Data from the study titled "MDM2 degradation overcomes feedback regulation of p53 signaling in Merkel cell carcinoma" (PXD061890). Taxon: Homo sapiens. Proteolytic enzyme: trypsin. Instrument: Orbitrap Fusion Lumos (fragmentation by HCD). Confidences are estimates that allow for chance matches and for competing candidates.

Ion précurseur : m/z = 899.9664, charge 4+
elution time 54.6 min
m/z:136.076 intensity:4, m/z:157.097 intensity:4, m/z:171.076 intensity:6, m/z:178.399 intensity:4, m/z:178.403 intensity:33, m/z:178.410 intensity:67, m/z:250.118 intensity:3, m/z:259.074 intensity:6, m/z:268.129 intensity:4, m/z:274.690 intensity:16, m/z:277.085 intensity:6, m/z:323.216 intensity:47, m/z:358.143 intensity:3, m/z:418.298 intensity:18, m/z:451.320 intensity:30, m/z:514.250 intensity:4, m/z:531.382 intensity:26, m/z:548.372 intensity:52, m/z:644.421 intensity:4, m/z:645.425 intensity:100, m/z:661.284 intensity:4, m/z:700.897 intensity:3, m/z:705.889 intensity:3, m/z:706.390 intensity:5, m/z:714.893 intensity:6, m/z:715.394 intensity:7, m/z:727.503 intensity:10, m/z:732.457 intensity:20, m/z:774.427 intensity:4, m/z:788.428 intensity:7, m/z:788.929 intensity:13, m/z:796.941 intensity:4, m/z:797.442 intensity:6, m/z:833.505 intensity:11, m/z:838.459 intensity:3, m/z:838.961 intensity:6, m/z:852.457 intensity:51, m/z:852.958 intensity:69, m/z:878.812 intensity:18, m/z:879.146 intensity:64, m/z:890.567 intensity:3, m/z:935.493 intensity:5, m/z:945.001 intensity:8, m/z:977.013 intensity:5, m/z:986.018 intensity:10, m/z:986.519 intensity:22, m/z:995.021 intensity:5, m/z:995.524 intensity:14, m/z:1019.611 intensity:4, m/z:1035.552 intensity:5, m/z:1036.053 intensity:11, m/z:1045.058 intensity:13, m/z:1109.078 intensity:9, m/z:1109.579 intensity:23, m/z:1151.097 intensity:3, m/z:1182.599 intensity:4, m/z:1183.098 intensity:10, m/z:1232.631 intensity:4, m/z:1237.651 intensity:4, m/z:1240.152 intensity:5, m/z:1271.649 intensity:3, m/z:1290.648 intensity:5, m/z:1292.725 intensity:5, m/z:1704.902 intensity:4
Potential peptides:
1. (tmtpro)-ILPVYEQGSHFQPSTVEM(ox)VDGETSPPK(tmtpro), probability 0.99
Mods: a TMTpro tag on the N-terminus, oxidation on M18 and a TMTpro tag on K27
Molecular formula: C148[13C]14H252N34[15N]4O51S
Bond coverage: 16 of 26
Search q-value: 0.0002
Labelled peaks: 645.425: y3, 852.958: b12^2 M+1, 548.372: y2, 852.457: b12^2, 323.216: y3^2, 451.320: y1, 531.382: b2, 1109.579: b17^2 M+1, 986.519: b15-NH3^2, 732.457: y4, 418.298: b1, 274.690: y2^2, 788.929: b11^2 M+1, 1036.053: b16-NH3^2, 833.505: y5, 727.503: b4, 1183.098: b18^2 M+1, 986.018: b15-H2O^2, 1109.078: b17^2, 788.428: b11^2, 715.394: b10^2 M+1, 714.893: b10^2, 259.074: internal EM(ox)-H2O, 277.085: internal EM(ox), 1035.552: b16-H2O^2, 995.021: b15^2, 706.390: b10-H2O^2 M+1, 935.493: b14-H2O^2, 661.284: internal PSTVEM(ox), 1182.599: b18^2, 514.250: internal PSTVE, 1019.611: b6, 136.076: imm. Y, 705.889: b10-H2O^2, 890.567: b5